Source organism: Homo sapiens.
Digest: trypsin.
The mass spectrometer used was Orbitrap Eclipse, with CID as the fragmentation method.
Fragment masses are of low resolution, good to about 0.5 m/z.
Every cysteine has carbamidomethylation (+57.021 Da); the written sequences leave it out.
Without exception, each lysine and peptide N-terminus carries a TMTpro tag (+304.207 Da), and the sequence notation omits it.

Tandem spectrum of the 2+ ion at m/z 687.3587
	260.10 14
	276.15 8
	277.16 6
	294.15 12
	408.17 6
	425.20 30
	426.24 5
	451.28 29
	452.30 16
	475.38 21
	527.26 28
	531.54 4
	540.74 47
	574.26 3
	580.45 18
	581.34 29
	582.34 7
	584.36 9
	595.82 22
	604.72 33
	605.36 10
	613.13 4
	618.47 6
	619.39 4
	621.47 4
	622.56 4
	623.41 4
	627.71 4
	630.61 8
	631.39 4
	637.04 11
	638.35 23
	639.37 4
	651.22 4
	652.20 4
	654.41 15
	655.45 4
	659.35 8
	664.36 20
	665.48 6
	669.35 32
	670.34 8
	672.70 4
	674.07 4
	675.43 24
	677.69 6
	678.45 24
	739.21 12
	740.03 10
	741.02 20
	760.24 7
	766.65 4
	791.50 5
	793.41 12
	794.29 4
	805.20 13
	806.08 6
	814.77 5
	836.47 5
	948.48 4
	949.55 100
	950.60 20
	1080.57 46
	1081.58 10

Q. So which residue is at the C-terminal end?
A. F (phenylalanine).

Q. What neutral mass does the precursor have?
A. 1372.703 Da = 2 × (m/z − 1.00728).

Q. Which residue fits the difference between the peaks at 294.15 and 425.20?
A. The residue mass of methionine (M) is 131.04, which matches the gap of 131.05.

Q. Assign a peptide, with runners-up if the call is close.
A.
#1 FETPGIMQF, probability 99%

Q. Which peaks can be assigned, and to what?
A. 294.15 [y2], 425.20 [y3], 793.41 [y7], 452.30 [b1], 581.34 [b2], 836.47 [b5], 949.55 [b6], 1080.57 [b7], 276.15 [y2-H2O], 408.17 [y3-NH3], 675.43 [y6-NH3], 664.36 [b3-H2O], 654.41 [a3], 678.45 [prec-H2O^2], 426.24 [y3 13C], 582.34 [b2 13C], 665.48 [b3-H2O 13C], 794.29 [y7 13C], 950.60 [b6 13C], 1081.58 [b7 13C]

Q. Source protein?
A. 2-oxoglutarate dehydrogenase complex component E1 (OGDH, Q02218), residues 238 to 246.

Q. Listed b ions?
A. b1, b2, b5, b6 and b7.

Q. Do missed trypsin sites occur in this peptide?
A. No.